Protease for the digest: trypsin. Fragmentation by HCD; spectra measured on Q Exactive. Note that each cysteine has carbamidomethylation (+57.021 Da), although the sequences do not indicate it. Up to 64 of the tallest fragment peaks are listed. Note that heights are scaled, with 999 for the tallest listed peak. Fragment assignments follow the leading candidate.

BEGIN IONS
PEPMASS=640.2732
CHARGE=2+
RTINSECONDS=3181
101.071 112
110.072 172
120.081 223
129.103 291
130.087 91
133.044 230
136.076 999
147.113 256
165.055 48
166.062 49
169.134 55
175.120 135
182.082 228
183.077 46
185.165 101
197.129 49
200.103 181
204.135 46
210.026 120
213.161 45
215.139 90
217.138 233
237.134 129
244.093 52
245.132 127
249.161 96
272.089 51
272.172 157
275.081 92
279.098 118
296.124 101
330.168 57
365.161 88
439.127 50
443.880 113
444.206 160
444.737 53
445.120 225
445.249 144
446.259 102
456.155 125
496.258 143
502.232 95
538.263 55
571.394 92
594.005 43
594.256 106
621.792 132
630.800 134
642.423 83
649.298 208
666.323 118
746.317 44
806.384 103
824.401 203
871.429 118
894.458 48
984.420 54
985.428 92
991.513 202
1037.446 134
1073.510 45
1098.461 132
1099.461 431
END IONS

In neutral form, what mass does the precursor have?
Neutral mass = 2 × (m/z − 1.00728) = 1278.532 Da.

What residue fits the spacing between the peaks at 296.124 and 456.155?
The difference is 160.031, which corresponds to cysteine (C) with carbamidomethylation, residue mass 160.031.

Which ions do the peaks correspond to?
182.08 y1 | 296.12 y2 | 456.16 y3 | 538.26 b4 | 666.32 b5 | 824.40 b7 | 984.42 b8 | 1098.46 b9 | 279.10 y2-NH3 | 439.13 y3-NH3 | 649.30 b5-NH3 | 806.38 b7-H2O | 101.07 immonium Q | 120.08 immonium F | 133.04 immonium C(cam) | 136.08 immonium Y

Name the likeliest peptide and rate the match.
KFDFQGTCNY (prob. 99%)

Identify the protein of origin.
IgGFc-binding protein (FCGBP, Q9Y6R7), residues 1688 to 1697.

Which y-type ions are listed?
y1, y2 and y3.

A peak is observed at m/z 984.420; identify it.
What appears at m/z 984.420 is b8, namely the first 8 residues (KFDFQGTC), charge 1+.